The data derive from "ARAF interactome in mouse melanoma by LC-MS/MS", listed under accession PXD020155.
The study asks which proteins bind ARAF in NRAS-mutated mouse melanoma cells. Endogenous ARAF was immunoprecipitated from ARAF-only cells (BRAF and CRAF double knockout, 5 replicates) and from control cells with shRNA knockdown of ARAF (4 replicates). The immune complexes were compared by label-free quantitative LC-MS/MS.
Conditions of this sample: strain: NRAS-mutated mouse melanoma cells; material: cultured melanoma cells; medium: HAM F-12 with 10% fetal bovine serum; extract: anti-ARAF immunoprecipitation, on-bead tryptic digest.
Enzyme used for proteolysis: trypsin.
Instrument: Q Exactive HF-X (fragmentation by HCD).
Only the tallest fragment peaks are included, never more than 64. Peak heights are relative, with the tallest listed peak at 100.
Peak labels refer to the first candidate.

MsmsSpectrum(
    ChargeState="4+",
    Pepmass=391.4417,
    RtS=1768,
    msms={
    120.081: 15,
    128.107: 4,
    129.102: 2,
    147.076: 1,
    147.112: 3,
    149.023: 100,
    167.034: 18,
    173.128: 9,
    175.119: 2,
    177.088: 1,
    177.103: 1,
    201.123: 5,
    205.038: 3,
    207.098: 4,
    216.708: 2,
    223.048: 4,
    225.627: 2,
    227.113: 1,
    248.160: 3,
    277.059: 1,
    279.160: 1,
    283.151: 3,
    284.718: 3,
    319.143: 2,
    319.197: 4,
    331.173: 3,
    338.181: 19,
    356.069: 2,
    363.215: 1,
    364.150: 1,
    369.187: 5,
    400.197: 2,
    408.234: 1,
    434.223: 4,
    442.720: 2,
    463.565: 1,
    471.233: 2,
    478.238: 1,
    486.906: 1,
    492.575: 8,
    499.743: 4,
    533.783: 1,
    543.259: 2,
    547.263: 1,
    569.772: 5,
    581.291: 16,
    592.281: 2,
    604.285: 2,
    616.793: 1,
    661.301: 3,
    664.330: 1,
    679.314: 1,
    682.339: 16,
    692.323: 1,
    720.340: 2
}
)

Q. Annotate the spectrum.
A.
175.119,y1+ +R
338.181,y2+ +Y
369.187,y6++
442.720,y7++ +F
471.233,y8++ +G
499.743,y9++ +G
543.259,y10++ +S
616.793,y11++ +F
463.565,y12+++ +R
492.575,y13+++ +S
331.173,b3+ +SSR
478.238,b4+ +F
679.314,b7+ +SGG
592.281,y4-NH3+
720.340,y6-NH3+
547.263,b5-H2O+
604.285,b6-H2O+
661.301,b7-H2O+
147.076,a2+
120.081,imm F

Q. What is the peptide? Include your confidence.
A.
* SSRFSGGFGARDYR	confident, 99%
Probable co-eluting peptide: VTFDATK [z=2] - y1+ 147.112, b2+ 201.123, y2+ 248.160, y3+ 319.197, y4+ 434.223, y5+ 581.291, y6+ 682.339